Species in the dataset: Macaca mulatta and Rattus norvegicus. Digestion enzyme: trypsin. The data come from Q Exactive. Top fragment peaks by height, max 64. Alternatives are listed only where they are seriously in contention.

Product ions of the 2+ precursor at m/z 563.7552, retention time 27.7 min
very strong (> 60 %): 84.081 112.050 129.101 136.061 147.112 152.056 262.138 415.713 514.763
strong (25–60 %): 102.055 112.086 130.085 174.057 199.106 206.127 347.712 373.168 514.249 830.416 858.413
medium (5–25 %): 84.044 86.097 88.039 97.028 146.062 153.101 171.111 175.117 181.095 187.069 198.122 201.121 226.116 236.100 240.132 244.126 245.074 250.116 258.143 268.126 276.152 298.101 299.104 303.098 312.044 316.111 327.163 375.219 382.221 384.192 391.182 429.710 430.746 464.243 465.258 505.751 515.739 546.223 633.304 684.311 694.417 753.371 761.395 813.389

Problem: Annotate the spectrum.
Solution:
129.101 y1-H2O
415.713 y7-H3PO4 2+
147.112 y1
84.081 imm. K-NH3
514.763 precursor-H3PO4 2+
130.085 y1-NH3
102.055 imm. E
830.416 y7-H3PO4
199.106 b2
633.304 y5
464.243 y8-H3PO4 2+
761.395 y6
171.111 a2
258.143 y2-H2O
276.152 y2
84.044 imm. E-H2O
268.126 b3-H3PO4
375.219 y3
181.095 b2-H2O
753.371 b7-H3PO4

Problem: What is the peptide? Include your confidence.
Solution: TPS[Phospho]KEEVEK (confidence 99%)

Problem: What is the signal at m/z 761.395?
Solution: The peak at m/z 761.395 comes from y6, that is, the last 6 residues (KEEVEK), charge 1+.

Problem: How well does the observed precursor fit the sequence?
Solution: A theoretical m/z of 563.7550 puts the error at +0.3 ppm.